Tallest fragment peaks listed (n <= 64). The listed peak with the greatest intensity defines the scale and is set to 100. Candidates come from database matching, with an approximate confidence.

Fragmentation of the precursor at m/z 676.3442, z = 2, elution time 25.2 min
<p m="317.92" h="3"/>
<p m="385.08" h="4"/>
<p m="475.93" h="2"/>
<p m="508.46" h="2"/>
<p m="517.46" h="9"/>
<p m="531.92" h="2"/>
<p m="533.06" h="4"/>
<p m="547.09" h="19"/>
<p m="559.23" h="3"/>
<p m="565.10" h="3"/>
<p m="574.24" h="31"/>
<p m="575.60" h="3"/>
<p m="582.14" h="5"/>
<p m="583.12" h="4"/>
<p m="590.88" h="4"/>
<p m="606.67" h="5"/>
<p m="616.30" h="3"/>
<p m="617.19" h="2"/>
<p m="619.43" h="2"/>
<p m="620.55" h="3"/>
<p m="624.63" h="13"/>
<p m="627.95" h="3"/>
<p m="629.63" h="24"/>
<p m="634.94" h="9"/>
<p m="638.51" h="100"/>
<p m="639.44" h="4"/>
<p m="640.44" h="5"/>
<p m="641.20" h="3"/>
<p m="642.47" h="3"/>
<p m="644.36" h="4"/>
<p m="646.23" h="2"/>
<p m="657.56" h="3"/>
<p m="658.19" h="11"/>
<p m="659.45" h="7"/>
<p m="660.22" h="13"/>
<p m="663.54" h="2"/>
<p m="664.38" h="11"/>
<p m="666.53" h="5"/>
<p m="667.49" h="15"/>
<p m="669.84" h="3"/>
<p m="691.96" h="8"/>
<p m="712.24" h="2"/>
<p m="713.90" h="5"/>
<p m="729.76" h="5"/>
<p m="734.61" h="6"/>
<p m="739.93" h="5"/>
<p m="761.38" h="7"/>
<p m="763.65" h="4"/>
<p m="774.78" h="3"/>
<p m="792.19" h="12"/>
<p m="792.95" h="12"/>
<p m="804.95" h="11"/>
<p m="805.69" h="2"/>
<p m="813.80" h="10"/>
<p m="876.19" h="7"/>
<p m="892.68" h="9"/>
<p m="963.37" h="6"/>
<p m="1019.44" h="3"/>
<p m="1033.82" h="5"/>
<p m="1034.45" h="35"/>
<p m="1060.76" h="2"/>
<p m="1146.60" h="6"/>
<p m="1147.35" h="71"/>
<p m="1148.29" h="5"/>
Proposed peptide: KAM[+15.9949]SIITDSAIEG
How sure: 99%
Molecular formula: C56H98N14O22S; Theoretical neutral mass: 1350.6701 Da; Bond coverage: 8 of 12; Organism: Trichococcus patagoniensis; Order taken from the database: K1-I5
Fragment ions: 317.92 (y3), 475.93 (y5), 547.09 (b5), 574.24 (b11^2), 638.51 (b12^2), 660.22 (b6), 667.49 (precursor-H2O^2), 761.38 (b7), 804.95 (y8), 876.19 (b8), 963.37 (b9), 1034.45 (b10), 1147.35 (b11), 1148.29 (b11+i)

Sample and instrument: Sample organism: Trichococcus patagoniensis. The sample: strain: DSM 18806T; material: cells; treatment: growth at 0 °C; extract: French press lysate, in-gel tryptic digest; fraction: gel slice a. Digestion enzyme: trypsin. Which instrument and fragmentation? LTQ Orbitrap and CID. Fragments were measured at unit resolution, so match them within 0.5 m/z.